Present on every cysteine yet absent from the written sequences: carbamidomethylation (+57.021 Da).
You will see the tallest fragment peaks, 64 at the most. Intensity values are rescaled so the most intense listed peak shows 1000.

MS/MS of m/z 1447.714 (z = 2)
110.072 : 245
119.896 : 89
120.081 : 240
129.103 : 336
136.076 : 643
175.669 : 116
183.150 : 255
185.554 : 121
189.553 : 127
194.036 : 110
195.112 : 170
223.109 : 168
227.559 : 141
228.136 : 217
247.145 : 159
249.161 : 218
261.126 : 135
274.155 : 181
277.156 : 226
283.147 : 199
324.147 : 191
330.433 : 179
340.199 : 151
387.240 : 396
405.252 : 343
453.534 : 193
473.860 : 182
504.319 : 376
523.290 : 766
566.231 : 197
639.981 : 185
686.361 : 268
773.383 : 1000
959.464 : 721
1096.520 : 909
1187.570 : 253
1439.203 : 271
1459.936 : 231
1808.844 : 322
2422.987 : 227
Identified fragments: imm. H (110.072); imm. F (120.081); y1-H2O (129.103); imm. Y (136.076); int VQ (228.136); int FV (247.145); int YI-CO (249.161); b2-H2O (274.155); int YI (277.156); int HW (324.147); b3-H2O (387.240); b3 (405.252); b4 (504.319); y4 (523.290); y5 (686.361); y6 (773.383); y7 (959.464); y8 (1096.520); parent-NH3 2+ (1439.203); y14 (1808.844)
Best match: KYIVQSGYFVEENLQHWSYFQTK
Assignment confidence: 0.90
Elemental formula: C137H192N32O38
Theoretical neutral mass: 2893.4075 Da
Matched intensity: 70%
Bond coverage: 8 of 22
Source protein: ADP-ribosylhydrolase ARH1 (ADPRH, P54922)
Protein positions: 204-226
Observed mass: 2893.413 Da

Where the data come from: Biological source: Homo sapiens. Proteolytic enzyme: trypsin. Note that fragmentation was by HCD.